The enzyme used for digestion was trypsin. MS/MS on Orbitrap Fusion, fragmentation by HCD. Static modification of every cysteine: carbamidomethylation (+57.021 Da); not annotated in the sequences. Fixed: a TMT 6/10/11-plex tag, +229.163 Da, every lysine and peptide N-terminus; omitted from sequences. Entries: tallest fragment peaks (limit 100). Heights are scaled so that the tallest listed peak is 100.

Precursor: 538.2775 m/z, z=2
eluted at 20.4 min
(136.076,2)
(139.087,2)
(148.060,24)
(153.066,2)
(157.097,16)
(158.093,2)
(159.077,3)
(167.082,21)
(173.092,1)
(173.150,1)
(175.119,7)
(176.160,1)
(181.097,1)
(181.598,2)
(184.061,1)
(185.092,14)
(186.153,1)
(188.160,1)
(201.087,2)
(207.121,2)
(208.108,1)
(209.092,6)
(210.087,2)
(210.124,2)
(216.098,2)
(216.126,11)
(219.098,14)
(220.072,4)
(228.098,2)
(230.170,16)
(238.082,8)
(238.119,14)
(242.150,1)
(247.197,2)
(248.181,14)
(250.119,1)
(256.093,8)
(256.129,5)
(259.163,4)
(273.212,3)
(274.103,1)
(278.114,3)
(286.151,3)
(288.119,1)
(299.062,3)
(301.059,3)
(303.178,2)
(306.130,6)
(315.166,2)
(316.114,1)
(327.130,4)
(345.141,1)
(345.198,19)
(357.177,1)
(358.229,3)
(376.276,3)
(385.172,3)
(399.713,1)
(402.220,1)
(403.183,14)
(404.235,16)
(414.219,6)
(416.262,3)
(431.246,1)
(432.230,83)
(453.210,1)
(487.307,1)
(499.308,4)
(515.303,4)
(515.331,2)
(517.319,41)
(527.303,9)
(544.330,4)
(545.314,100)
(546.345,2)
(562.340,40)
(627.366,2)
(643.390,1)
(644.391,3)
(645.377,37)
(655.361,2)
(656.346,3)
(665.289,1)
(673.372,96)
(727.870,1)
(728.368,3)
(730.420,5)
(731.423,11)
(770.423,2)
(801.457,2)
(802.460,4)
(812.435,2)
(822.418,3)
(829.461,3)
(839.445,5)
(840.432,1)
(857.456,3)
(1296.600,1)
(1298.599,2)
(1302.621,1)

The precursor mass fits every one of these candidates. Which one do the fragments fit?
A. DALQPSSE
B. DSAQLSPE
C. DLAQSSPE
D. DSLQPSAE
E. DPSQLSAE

DSLQPSAE (D). Series b and y, matched ions: 2 for A, 3 for B, 2 for C, 10 for D and 6 for E.

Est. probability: 99%
Peak labels: 148.060 [y1+]; 157.097 [int(PS-CO)]; 159.077 [int(SA)]; 167.082 [int(PS-H2O)]; 185.092 [int(PS)]; 201.087 [y2-H2O+]; 219.098 [y2+]; 230.170 [cleaved tag]; 238.119 [int(PSA-H2O)]; 242.150 [int(LQ)]; 256.129 [int(PSA)]; 288.119 [y3-H2O+]; 306.130 [y3+]; 345.198 [b1+]; 385.172 [y4-H2O+]; 403.183 [y4+]; 404.235 [a2+]; 414.219 [b2-H2O+]; 432.230 [b2+]; 517.319 [a3+]; 527.303 [b3-H2O+]; 545.314 [b3+]; 645.377 [a4+]; 655.361 [b4-H2O+]; 656.346 [b4-NH3+]; 673.372 [b4+]; 770.423 [b5+]; 829.461 [a6+]; 839.445 [b6-H2O+]; 840.432 [b6-NH3+]; 857.456 [b6+]